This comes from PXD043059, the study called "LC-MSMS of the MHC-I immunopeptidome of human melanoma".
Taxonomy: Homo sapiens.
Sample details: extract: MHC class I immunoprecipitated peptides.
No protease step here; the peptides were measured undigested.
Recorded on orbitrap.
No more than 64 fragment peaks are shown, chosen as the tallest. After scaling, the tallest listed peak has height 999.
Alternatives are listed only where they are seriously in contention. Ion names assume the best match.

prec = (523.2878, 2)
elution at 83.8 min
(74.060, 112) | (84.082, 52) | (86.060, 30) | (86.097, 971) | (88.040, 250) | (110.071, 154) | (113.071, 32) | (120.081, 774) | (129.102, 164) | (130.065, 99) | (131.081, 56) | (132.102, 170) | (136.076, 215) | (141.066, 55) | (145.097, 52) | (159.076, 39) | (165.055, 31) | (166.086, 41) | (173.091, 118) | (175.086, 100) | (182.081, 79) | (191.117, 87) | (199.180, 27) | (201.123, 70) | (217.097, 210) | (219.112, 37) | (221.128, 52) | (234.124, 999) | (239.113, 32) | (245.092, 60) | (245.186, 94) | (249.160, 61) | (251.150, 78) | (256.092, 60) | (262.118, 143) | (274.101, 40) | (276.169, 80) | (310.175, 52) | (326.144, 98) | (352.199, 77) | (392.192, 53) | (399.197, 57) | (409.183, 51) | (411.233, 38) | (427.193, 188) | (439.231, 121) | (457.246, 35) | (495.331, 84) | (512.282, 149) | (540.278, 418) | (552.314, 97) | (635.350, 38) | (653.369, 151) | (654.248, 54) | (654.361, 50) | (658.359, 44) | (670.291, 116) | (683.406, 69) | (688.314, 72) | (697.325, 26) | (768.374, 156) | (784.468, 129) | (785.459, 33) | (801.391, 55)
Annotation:
a2 234.124
imm(L/I) 86.097
imm(F) 120.081
internal-TSTH 427.193
y1 132.102
imm(H) 110.071
b2 262.118
y7 784.468
internal-STHL 439.231
b6-H2O 670.291
imm(T) 74.060
internal-STH 326.144
y2 245.186
y4 495.331
internal-HL 251.150
internal-THL 352.199
b6 688.314
y6 683.406
b2-NH3 245.092
b7 801.391
b7-H2O++ 392.192
internal-TH 239.113
Possible identities:
1. NFTSTHLLL (confident, 99%)
PTMs: none
Molecular formula: C48H76N12O14
Monoisotopic mass: 1044.5604 Da
Error: +0.6 ppm
Cleavages seen: 6 of 8
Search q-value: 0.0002
Protein: Methyl-CpG-binding domain protein 4 (MBD4, O95243)
Location: 206-214
Taxon: Homo sapiens
Precursor neutral mass: 1044.561 Da